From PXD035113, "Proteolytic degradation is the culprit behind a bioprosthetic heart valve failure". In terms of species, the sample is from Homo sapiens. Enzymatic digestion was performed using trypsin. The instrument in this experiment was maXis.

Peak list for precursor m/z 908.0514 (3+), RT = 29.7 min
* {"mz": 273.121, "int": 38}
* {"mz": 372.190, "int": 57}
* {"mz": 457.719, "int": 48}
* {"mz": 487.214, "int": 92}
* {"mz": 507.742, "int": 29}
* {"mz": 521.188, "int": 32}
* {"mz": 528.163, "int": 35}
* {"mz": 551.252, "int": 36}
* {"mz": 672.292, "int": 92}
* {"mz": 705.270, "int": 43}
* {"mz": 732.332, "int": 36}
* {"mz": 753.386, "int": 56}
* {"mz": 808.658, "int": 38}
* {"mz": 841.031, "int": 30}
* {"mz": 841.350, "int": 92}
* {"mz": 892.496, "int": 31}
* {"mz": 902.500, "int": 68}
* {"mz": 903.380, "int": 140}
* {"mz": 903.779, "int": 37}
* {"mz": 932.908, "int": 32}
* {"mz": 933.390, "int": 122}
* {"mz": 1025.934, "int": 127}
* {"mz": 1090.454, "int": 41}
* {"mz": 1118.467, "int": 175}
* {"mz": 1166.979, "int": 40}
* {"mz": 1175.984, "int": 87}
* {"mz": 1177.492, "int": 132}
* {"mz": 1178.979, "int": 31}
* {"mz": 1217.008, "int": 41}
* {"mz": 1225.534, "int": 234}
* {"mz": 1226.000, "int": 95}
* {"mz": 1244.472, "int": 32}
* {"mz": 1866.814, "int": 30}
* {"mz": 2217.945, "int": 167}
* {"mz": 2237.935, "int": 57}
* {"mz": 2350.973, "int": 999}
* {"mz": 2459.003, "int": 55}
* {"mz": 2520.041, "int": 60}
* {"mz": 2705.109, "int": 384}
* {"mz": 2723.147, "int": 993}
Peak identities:
ion	m/z
y6	753.386
y8^2	507.742
y9^2	551.252
y15^2	932.908
y16^2	1025.934
y18^2	1118.467
y19	2350.973
y19^2	1175.984
y20^2	1225.534
y21^3	841.031
b3	273.121
b4	372.190
b5	487.214
b7	672.292
y18-H2O	2217.945
y19-H2O^2	1166.979
y20-NH3^2	1217.008
b8-NH3	841.350
b11-NH3	1244.472
Candidate: SNAVDGQWGC[Carbamidomethyl]WSSWSTC[Carbamidomethyl]DATYKR
Reliability: 0.90
Competing matches: none found
Theoretical neutral mass: 2721.1336 Da | Bond coverage: 9 of 22 | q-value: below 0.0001 | Organism: Homo sapiens | Order not fixed by the main ion series: S1-N2, G6-Q7, G9-W14, T16-C17, D18-R23